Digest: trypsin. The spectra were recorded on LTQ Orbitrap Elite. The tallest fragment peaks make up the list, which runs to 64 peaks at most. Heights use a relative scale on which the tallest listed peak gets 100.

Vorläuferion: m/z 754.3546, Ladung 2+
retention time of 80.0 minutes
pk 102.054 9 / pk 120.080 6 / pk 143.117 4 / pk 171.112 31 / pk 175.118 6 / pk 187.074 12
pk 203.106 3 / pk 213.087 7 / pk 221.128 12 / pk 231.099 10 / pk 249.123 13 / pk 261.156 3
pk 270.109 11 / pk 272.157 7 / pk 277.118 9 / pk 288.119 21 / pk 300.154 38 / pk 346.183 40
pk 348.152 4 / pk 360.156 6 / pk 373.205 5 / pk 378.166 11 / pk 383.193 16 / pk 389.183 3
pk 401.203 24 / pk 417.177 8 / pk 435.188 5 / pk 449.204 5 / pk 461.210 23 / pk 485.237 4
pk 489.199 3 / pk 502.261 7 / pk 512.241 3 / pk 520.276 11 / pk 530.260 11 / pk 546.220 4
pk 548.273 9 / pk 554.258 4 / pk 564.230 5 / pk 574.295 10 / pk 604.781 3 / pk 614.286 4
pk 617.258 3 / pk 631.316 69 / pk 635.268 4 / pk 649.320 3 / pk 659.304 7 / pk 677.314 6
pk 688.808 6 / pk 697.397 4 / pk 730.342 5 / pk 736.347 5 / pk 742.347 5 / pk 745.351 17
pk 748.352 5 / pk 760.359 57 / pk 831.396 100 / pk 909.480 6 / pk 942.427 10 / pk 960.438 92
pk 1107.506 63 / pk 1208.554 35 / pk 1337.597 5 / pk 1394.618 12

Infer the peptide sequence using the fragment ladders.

The precursor, m/z 754.3546 with charge state 2+, has neutral mass 1506.695 Da.

y ladder, read from the C-terminal end, beginning with water plus a proton (19.018):
y1 175.118: +156.100 = R
y3 346.183: +171.065 = a gap that fits G + N (order open)
y4 461.210: +115.027 = D
y5 574.295: +113.085 = L/I
y6 631.316: +57.021 = G
y7 760.359: +129.043 = E
y8 831.396: +71.037 = A
y9 960.438: +129.042 = E
y10 1107.506: +147.068 = F
y11 1208.554: +101.048 = T
y12 1337.597: +129.043 = E
y13 1394.618: +57.021 = G
Final y -> MH+: 113.08 = L/I

Starting from a proton (1.007), the b series reads from the N-terminus:
b2 171.112: +170.105 = a gap that fits A + V, or G + L/I (order open)
b3 300.154: +129.042 = E
b4 401.203: +101.049 = T
b5 548.273: +147.070 = F
b6 677.314: +129.041 = E
b7 748.352: +71.038 = A

That gives LGETFEAEGLD<171.065>R; these steps do not settle the rest. Leu and Ile weigh the same, so both are written L.

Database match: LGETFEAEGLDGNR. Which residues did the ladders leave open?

GN accounts for the 171.065 gap (calc. 171.064).
Its calculated mass is 1506.695 Da, and the precursor gives 1506.695.

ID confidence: 99%
Peak assignments: imm(E) at 102.054, imm(F) at 120.080, a2 at 143.117, b2 at 171.112, y1 at 175.118, int ET-H2O at 213.087, int TF-CO at 221.128, int ET at 231.099, int TF at 249.123, int GET-H2O at 270.109, a3 at 272.157, int FE at 277.118, int GET at 288.119, b3 at 300.154, y3 at 346.183, int ETF-H2O at 360.156, int ETF at 378.166, b4-H2O at 383.193, b4 at 401.203, int GETF at 435.188, int TFEA at 449.204, y4 at 461.210, a5 at 520.276, b5-H2O at 530.260, b5 at 548.273, y10^2 at 554.258, y5 at 574.295, y11^2 at 604.781, y6-NH3 at 614.286, y6 at 631.316, a6 at 649.320, b6-H2O at 659.304, b6 at 677.314, y13-H2O^2 at 688.808, b7-H2O at 730.342, y7-H2O at 742.347, p-H2O^2 at 745.351, b7 at 748.352, y7 at 760.359, y8 at 831.396, y9-H2O at 942.427, y9 at 960.438, y10 at 1107.506, y11 at 1208.554, y12 at 1337.597, y13 at 1394.618